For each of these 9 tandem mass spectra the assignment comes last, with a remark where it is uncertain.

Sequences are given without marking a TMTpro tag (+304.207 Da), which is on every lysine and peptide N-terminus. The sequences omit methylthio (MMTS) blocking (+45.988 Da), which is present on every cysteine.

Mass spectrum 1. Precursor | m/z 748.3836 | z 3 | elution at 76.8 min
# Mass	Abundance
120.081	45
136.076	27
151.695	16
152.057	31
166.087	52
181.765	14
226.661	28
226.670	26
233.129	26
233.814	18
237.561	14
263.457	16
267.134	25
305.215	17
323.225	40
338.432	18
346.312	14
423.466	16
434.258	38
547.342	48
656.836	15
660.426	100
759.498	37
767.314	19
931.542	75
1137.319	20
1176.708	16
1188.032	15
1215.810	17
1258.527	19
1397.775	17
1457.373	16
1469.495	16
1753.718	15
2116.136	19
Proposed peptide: EILVGDVGQTVDDPYATF
Confidence: very likely
Calculated monoisotopic mass: 2242.1330 Da
Precursor error: -1.8 ppm
Bond coverage: 7 of 17
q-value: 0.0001
Fragment ions:
m/z 166.087: y1
m/z 267.134: y2
m/z 434.258: b1
m/z 547.342: b2
m/z 660.426: b3
m/z 759.498: b4
m/z 931.542: b6
m/z 120.081: immonium F
m/z 136.076: immonium Y
m/z 305.215: cleaved tag

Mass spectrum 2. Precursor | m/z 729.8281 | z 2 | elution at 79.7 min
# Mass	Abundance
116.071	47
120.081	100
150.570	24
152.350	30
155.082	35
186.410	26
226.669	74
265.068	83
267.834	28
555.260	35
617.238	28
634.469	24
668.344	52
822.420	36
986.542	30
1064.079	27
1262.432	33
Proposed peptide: TCLPGFPGAPC
Confidence: likely
Fragment ions:
m/z 265.068: y2
m/z 555.260: b2
m/z 668.344: b3
m/z 822.420: b5
m/z 155.082: PG internal
m/z 120.081: immonium F

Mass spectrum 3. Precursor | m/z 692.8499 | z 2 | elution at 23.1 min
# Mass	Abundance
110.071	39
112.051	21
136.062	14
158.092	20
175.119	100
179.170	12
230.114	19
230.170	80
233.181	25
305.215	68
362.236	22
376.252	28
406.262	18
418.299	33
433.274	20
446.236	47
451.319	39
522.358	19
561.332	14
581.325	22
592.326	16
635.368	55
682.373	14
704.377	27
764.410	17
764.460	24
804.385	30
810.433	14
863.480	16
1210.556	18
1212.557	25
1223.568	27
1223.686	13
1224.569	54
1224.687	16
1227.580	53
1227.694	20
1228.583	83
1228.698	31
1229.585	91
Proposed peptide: FETQEAAER
Confidence: near certain
Calculated monoisotopic mass: 1383.6955 Da
Precursor error: -7.4 ppm
Bond coverage: 5 of 8
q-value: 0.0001
Fragment ions:
m/z 175.119: y1
m/z 446.236: y4
m/z 804.385: y7
m/z 581.325: b2
m/z 682.373: b3
m/z 810.433: b4
m/z 158.092: y1-NH3
m/z 305.215: cleaved tag

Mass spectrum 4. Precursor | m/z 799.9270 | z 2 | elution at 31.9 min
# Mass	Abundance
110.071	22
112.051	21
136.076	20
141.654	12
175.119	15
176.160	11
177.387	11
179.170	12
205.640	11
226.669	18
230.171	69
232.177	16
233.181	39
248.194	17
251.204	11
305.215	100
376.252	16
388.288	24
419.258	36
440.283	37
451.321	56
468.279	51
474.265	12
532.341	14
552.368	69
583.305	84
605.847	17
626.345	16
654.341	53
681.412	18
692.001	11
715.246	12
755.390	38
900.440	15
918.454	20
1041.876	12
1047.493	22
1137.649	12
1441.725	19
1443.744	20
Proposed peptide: YDATYETK
Confidence: near certain
Calculated monoisotopic mass: 1597.8485 Da
Precursor error: -5.6 ppm
Bond coverage: 7 of 7
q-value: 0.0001
Fragment ions:
m/z 451.321: y1
m/z 552.368: y2
m/z 681.412: y3
m/z 468.279: b1
m/z 583.305: b2
m/z 654.341: b3
m/z 755.390: b4
m/z 918.454: b5
m/z 1047.493: b6
m/z 900.440: b5-H2O
m/z 440.283: a1
m/z 626.345: a3
m/z 136.076: immonium Y
m/z 305.215: cleaved tag

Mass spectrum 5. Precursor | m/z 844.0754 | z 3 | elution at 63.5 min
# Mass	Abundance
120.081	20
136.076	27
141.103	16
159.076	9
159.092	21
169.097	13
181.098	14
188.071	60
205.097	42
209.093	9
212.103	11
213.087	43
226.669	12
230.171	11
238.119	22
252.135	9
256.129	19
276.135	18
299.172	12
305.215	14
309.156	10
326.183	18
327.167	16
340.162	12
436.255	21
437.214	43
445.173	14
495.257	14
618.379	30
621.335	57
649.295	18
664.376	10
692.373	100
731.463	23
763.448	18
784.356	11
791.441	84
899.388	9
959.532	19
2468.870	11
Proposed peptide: MGQAVPAPTGAPPGGQPDYSAAW
Confidence: very likely
Calculated monoisotopic mass: 2529.2283 Da
Precursor error: -9.4 ppm
Bond coverage: 7 of 22
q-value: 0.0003
Fragment ions:
m/z 205.097: y1
m/z 276.135: y2
m/z 436.255: b1
m/z 621.335: b3
m/z 692.373: b4
m/z 791.441: b5
m/z 959.532: b7
m/z 664.376: a4
m/z 763.448: a5
m/z 141.103: PA-CO internal
m/z 159.076: TG internal
m/z 169.097: PA internal
m/z 212.103: PGG internal
m/z 213.087: PD internal
m/z 238.119: PTG-H2O internal
m/z 252.135: PPG internal
m/z 256.129: PTG internal
m/z 299.172: QAV internal
m/z 309.156: PPGG internal
m/z 327.167: APTG internal
m/z 340.162: PGGQ internal
m/z 437.214: PPGGQ internal
m/z 495.257: PAPTGA internal
m/z 136.076: immonium Y
m/z 159.092: immonium W
m/z 305.215: cleaved tag

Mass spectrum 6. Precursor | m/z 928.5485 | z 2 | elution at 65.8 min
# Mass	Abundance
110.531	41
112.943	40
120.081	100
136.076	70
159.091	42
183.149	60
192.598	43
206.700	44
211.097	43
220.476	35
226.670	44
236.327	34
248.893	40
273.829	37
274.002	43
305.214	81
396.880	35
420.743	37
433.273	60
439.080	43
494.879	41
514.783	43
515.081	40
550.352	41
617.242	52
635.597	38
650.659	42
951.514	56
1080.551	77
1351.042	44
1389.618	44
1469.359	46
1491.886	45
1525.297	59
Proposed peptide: QFEELEIVLK
Confidence: long shot
Fragment ions:
m/z 433.273: b1
m/z 951.514: b5
m/z 1080.551: b6
m/z 120.081: immonium F
m/z 305.214: cleaved tag

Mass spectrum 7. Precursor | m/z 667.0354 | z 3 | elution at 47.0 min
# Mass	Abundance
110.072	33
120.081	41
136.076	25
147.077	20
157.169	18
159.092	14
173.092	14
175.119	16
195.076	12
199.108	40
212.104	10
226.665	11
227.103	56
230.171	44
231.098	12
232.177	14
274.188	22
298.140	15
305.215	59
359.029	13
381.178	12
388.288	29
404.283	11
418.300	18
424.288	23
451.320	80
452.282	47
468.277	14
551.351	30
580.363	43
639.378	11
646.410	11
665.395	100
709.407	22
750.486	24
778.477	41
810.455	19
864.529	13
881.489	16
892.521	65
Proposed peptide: FVGGLNPEATEEK
Confidence: near certain
Calculated monoisotopic mass: 1998.0919 Da
Precursor error: -3.8 ppm
Bond coverage: 10 of 12
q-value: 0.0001
Fragment ions:
m/z 451.320: y1
m/z 580.363: y2
m/z 709.407: y3
m/z 810.455: y4
m/z 881.489: y5
m/z 452.282: b1
m/z 551.351: b2
m/z 665.395: b4
m/z 778.477: b5
m/z 892.521: b6
m/z 424.288: a1
m/z 750.486: a5
m/z 864.529: a6
m/z 173.092: AT internal
m/z 199.108: PE-CO internal
m/z 212.104: NP internal
m/z 227.103: PE internal
m/z 231.098: TE internal
m/z 298.140: PEA internal
m/z 120.081: immonium F
m/z 305.215: cleaved tag

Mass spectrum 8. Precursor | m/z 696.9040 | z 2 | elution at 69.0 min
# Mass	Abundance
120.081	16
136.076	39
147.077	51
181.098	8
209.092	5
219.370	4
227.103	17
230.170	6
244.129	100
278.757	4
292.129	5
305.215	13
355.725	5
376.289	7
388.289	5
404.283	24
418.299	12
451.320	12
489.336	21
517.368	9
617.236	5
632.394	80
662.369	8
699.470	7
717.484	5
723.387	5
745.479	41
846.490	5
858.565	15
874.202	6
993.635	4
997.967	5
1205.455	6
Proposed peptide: VLDIIYQPQ
Confidence: near certain
Calculated monoisotopic mass: 1391.7985 Da
Precursor error: -3.6 ppm
Bond coverage: 7 of 8
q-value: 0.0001
Fragment ions:
m/z 147.077: y1
m/z 244.129: y2
m/z 404.283: b1
m/z 517.368: b2
m/z 632.394: b3
m/z 745.479: b4
m/z 858.565: b5
m/z 227.103: y2-NH3
m/z 376.289: a1
m/z 717.484: a4
m/z 292.129: YQ internal
m/z 136.076: immonium Y
m/z 305.215: cleaved tag

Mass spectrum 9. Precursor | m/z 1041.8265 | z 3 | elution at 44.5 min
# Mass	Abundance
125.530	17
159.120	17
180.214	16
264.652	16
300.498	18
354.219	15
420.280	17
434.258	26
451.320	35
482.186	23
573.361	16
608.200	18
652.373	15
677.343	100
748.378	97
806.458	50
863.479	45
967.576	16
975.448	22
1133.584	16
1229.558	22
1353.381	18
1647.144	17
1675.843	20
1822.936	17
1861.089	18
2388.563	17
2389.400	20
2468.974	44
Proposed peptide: EAGDAPPDDGPPGELGPDGPDGPEEK
Confidence: very likely
Calculated monoisotopic mass: 3122.4813 Da
Precursor error: -7.6 ppm
Bond coverage: 7 of 25
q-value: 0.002
Fragment ions:
m/z 451.320: y1
m/z 806.458: y4
m/z 863.479: y5
m/z 434.258: b1
m/z 677.343: b4
m/z 748.378: b5
m/z 1229.558: b10
m/z 482.186: PPDDG internal

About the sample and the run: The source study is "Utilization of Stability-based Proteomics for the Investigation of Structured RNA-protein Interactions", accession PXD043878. The sample analysed here came from Homo sapiens. Sample details: strain: LNCaP; material: nuclear lysate. Enzyme used for proteolysis: trypsin. The measurements used Orbitrap Exploris 480 as the mass spectrometer and HCD for fragmentation.